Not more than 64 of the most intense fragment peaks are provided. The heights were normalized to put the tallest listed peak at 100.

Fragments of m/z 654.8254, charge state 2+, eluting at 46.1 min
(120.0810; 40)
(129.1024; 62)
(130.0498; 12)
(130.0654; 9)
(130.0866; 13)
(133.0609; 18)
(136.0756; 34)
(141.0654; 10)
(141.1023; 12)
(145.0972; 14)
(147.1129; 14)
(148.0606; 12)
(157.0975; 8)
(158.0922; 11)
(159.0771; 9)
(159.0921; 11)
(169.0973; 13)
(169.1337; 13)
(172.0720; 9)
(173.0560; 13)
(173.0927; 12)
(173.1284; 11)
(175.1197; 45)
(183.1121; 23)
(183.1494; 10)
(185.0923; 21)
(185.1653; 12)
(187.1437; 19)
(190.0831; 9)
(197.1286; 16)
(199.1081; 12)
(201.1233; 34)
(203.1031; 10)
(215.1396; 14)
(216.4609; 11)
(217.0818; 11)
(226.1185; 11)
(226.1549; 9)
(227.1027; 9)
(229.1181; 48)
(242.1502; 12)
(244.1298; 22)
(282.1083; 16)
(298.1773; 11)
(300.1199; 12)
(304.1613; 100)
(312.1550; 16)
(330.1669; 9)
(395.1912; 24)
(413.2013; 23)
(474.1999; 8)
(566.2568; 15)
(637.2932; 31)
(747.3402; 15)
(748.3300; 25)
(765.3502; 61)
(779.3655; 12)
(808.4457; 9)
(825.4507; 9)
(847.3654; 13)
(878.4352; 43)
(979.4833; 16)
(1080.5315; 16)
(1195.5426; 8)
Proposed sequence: LDTTLQAFDER
ID confidence: low, 50%
Competing matches: LDTTIQAFDER (low, 50%)
The sequence fits with Ile and with Leu.
Peaks accounted for for the leading candidate: 175.1197 y1, 304.1613 y2, 566.2568 y4, 637.2932 y5, 765.3502 y6, 878.4352 y7, 979.4833 y8, 1080.5315 y9, 229.1181 b2, 330.1669 b3, 158.0922 y1-NH3, 747.3402 y6-H2O, 748.3300 y6-NH3, 312.1550 b3-H2O, 413.2013 b4-H2O, 201.1233 a2, 185.0923 int. TT-H2O, 187.1437 int. TL-CO, 197.1286 int. TL-H2O, 203.1031 int. TT, 215.1396 int. TL, 217.0818 int. DT, 242.1502 int. LQ, 120.0810 immonium F

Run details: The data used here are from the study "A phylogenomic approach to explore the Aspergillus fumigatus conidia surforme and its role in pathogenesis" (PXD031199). Experimental condition: material: conidial surface peptides (trypsin shaving); medium: potato dextrose agar. The sample was digested using trypsin. Recorded on Q Exactive HF.